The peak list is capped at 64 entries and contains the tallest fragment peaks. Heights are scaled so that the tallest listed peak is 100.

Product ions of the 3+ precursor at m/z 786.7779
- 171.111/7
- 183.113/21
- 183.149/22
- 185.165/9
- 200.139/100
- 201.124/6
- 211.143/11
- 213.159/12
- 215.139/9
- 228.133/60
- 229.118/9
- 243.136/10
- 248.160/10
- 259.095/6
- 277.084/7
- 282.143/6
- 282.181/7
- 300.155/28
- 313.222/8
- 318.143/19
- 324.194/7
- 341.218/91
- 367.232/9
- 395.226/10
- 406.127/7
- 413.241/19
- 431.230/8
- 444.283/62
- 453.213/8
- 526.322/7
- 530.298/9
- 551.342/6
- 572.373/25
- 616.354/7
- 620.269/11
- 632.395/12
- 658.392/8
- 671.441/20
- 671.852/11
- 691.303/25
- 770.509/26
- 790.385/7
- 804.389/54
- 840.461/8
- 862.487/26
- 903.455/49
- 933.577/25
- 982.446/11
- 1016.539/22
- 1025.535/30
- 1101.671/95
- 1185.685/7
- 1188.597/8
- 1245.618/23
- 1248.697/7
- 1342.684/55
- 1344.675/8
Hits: {"NLLVELGLEEM[Oxidation]PAYVVKPSIK": "good"}
Modifications: oxidation on M11; Mass error: +8.6 ppm; Explained intensity: 58%; Bond coverage: 9 of 20; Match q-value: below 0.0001; Protein: Glycine--tRNA ligase beta subunit (glyS, Q8CWY5); Position in protein: 4-24; Protein's organism: Streptococcus mutans; Precursor neutral mass: 2357.312 Da
Peak annotations:
ion	m/z
y4	444.28
y5 +K	572.37
y6 +V	671.44
y7 +V	770.51
y8 +Y	933.58
y10 +PA	1101.67
y10²⁺	551.34
y11 +M[Oxidation]	1248.70
b2 +NL	228.13
b3 +L	341.22
b3-NH3	324.19
a2	200.14
a3	313.22
int(LG)	171.11
int(SI-H2O)	183.11
int(LV-CO)	185.17
int(SI)	201.12
int(LV)	213.16
int(VE)	229.12
int(EM[Oxidation])	277.08
int(ELG-H2O)	282.14
int(ELG)	300.16
int(EEM[Oxidation])	406.13
int(ELGL)	413.24
int(PAYV)	431.23
int(PAYVV)	530.30
int(PAYVVK)	658.39
Further peaks fit a co-eluting peptide: NKDFDAIVIPGYYTETGLITK (3+), giving y2 248.16, b5 620.27, y6 632.40, b6 691.30, b7 804.39, y8 862.49, b8 903.46, b9 1016.54, y12 1342.68

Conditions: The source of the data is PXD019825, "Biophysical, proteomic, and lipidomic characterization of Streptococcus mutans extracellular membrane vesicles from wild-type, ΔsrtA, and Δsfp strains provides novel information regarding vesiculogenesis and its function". The sample was obtained from Streptococcus mutans serotype C. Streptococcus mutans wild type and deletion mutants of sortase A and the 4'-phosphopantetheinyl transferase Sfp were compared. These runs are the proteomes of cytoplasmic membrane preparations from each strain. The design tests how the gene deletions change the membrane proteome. Digestion of the proteins employed trypsin. Instrument for these spectra: Q Exactive HF.